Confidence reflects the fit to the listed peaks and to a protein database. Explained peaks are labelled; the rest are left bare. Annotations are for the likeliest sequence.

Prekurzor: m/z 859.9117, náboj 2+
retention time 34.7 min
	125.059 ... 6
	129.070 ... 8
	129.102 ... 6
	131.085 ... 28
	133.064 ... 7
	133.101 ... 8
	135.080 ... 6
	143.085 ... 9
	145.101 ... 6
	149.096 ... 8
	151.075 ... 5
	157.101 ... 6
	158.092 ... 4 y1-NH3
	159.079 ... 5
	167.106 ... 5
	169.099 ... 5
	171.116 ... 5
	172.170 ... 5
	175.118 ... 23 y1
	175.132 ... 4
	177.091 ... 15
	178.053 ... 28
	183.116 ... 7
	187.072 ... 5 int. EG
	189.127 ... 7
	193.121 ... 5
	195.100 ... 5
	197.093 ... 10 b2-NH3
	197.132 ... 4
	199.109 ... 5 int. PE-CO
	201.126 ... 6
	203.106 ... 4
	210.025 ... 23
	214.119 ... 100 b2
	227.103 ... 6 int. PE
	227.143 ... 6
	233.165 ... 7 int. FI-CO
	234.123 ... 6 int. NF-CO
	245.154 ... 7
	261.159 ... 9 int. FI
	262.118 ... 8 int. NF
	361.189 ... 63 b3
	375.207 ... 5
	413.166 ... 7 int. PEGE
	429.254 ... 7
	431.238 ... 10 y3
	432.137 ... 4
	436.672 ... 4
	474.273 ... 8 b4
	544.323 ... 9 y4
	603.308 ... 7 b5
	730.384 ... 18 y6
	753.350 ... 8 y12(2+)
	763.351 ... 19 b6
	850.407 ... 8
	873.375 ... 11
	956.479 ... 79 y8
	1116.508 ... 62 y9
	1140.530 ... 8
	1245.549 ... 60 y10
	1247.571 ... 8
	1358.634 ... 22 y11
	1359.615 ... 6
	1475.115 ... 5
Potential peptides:
- VNFIEC(cam)PEGEIQQR, probability 99%
PTMs: carbamidomethylation on C6
Theoretical neutral mass: 1717.8094 Da
Error: -0.3 ppm
Matched intensity: 64%
Cleavages seen: 9 of 13
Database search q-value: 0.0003
From protein: RuvB-like helicase 2 (rvb2, Q54UW5)
Position in protein: 218-231
Taxon: Dictyostelium discoideum
Observed mass: 1717.809 Da
Residues whose order the peaks leave open: V1-N2, P7-E8, G9-E10

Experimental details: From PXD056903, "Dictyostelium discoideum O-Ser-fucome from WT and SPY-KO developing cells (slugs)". Organism of origin: Dictyostelium discoideum. Conditions of this sample: strain: AX3; genotype: wild type; treatment: immunoprecipitation with anti-O-Ser-fucose antibody; extract: anti-FOS immunoprecipitate. The proteins had been digested by trypsin. Instrument used: Q Exactive Plus. Fragmentation used: HCD.